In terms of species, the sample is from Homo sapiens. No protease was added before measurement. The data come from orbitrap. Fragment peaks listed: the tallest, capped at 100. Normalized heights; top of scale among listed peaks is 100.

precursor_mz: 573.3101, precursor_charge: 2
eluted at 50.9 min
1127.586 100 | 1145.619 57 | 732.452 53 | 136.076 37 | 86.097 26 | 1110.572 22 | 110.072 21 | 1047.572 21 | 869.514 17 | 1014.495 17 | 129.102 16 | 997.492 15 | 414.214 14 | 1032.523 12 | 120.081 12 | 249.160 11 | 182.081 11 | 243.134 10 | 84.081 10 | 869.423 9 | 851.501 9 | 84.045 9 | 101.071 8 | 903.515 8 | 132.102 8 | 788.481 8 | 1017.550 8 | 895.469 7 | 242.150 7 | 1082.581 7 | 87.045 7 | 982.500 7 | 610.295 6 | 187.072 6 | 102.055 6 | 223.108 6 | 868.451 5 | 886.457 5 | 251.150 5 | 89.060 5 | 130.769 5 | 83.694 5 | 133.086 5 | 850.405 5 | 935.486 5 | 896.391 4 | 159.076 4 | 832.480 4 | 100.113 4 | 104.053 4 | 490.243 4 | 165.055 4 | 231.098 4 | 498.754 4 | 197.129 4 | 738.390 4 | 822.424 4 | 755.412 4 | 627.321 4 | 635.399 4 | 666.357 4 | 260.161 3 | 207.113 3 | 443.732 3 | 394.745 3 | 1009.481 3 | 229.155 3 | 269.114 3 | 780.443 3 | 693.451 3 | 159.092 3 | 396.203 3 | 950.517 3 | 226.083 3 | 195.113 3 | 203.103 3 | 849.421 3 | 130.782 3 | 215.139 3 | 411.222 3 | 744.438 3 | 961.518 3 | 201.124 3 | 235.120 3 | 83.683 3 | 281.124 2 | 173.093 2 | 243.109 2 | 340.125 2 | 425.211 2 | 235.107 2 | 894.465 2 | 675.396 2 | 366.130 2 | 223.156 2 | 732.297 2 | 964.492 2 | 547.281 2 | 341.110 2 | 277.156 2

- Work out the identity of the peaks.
  imm(Q-17) (84.045), imm(K-17) (84.081), imm(L/I) (86.097), a1 (101.071), imm(M) (104.053), y1 (132.102), b2-17 (226.083), y2-18 (242.150), b2 (243.109), y2-17 (243.134), y2 (260.161), b3-18 (340.125), b3-17 (341.110), y6^2 (394.745), b7^2 (443.732), b8-18^2 (498.754), b5-17 (610.295), b5 (627.321), y5 (675.396), b6-17 (738.390), b6 (755.412), y6 (788.481), b7-18 (868.451), b7-17 (869.423), b7 (886.457), y7 (903.515), b8-17 (997.492), y8 (1017.550)

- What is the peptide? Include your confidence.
  QNDLRKMQL
ID confidence: 99%
Looks chimeric with: YSDIQRSLY (2+), giving y1 (182.081), b3 (366.130), y5 (666.357), b7 (850.405), y7 (894.465)